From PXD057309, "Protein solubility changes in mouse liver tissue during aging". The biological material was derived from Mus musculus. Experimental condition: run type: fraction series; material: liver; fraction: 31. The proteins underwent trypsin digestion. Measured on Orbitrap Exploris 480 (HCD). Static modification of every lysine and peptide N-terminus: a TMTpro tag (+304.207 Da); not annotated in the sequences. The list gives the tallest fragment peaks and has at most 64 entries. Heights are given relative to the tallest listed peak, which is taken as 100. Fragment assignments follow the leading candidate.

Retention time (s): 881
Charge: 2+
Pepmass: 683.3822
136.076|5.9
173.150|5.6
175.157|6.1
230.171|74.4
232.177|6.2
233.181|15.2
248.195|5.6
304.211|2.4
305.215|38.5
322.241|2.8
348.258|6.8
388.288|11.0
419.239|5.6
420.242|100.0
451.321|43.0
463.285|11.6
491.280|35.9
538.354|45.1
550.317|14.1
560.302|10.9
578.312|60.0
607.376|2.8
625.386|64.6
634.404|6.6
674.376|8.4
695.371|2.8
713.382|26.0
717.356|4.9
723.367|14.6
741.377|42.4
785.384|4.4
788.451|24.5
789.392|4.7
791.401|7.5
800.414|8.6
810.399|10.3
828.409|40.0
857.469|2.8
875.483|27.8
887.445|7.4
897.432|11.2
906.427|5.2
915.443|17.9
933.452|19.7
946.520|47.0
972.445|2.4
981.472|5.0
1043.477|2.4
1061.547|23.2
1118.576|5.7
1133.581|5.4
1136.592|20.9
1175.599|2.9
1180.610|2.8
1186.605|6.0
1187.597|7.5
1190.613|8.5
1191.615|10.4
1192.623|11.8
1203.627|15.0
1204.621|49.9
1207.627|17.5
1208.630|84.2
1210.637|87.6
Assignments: 451.321 y1 | 538.354 y2 | 625.386 y3 | 788.451 y4 | 875.483 y5 | 946.520 y6 | 420.242 b1 | 491.280 b2 | 578.312 b3 | 741.377 b4 | 828.409 b5 | 915.443 b6 | 607.376 y3-H2O | 857.469 y5-H2O | 560.302 b3-H2O | 723.367 b4-H2O | 810.399 b5-H2O | 897.432 b6-H2O | 463.285 a2 | 550.317 a3 | 713.382 a4 | 800.414 a5 | 887.445 a6 | 674.376 prec-H2O++ | 136.076 immonium Y | 305.215 cleaved tag
ID: DASYSSK
Confidence: near certain, 99%
Modified residues: only the fixed ones | Molecular formula: C47[13C]14H98N10[15N]4O20 | Monoisotopic mass: 1364.7433 Da | Precursor mass error: +4.8 ppm | Cleavages seen: 6 of 6 | Residues the ladder does not order: none